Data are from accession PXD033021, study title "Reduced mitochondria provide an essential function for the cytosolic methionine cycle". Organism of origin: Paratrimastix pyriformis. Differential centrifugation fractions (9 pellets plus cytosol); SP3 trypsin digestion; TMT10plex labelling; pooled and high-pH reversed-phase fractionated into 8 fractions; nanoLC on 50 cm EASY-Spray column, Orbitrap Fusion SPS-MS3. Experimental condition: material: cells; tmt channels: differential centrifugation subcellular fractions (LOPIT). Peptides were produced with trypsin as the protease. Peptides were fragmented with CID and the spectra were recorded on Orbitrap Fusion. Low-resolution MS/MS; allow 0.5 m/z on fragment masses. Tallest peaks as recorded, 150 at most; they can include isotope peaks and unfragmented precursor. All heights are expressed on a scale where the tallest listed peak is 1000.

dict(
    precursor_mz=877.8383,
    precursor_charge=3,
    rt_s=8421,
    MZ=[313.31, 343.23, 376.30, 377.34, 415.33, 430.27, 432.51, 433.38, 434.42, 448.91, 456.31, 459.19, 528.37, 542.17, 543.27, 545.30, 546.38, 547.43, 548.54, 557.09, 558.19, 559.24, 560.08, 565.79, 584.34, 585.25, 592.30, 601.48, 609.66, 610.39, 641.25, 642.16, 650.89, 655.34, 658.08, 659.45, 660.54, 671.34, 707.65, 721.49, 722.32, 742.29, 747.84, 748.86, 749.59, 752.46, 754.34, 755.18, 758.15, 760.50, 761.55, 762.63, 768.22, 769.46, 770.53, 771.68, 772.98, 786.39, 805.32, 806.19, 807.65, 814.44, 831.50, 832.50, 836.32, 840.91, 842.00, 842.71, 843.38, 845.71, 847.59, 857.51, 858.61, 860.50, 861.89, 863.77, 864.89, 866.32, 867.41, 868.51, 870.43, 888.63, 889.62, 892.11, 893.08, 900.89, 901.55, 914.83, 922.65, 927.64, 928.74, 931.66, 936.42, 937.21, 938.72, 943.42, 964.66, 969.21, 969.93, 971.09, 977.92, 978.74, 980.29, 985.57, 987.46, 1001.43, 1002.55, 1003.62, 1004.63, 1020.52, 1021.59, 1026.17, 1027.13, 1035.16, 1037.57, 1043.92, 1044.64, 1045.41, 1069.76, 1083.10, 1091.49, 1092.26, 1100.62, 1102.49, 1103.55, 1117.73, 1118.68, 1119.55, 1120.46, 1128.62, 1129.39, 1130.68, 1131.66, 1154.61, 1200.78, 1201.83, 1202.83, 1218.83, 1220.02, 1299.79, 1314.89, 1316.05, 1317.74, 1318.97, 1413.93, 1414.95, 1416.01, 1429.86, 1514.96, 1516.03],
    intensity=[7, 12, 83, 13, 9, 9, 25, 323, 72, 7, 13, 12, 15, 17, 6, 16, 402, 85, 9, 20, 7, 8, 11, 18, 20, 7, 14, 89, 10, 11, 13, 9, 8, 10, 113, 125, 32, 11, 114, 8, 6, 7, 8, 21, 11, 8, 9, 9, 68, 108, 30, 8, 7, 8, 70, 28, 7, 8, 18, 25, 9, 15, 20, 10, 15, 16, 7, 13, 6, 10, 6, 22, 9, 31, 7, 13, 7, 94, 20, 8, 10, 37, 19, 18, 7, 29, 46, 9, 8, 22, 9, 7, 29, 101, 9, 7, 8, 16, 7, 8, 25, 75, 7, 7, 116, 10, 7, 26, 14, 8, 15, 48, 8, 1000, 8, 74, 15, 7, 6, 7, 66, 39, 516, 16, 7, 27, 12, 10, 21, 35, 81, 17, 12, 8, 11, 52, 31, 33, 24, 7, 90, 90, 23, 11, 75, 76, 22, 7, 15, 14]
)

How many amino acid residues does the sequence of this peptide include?
Number of residues: 22.

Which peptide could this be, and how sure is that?
(tmt)-ILQSVSGSEAIVTNDGATILGK(tmt) (secure)

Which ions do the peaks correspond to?
546.38 -> y3, 433.38 -> y2, 659.45 -> y4, 987.46 -> b18²⁺, 707.65 -> b12²⁺, 658.08 -> b11²⁺, 760.50 -> y5, 1316.05 -> b11 13C, 1314.89 -> b11, 601.48 -> b10²⁺, 547.43 -> y3 13C, 376.30 -> y1, 1414.95 -> b12 13C, 1413.93 -> b12, 434.42 -> y2 13C, 770.53 -> b5, 758.15 -> b13²⁺, 888.63 -> y7, 1128.62 -> b21²⁺, 1218.83 -> y10, 660.54 -> y4 13C, 761.55 -> y5 13C, 771.68 -> b5 13C, 1117.73 -> y9, 1003.62 -> y8, 1220.02 -> y10 13C, 1317.74 -> y11, 857.51 -> b6, 927.64 -> b17-H2O²⁺, 584.34 -> b3, 889.62 -> y7 13C, 1004.63 -> y8 13C, 377.34 -> y1 13C, 1118.68 -> y9 13C, 858.61 -> b6 13C, 585.25 -> b3 13C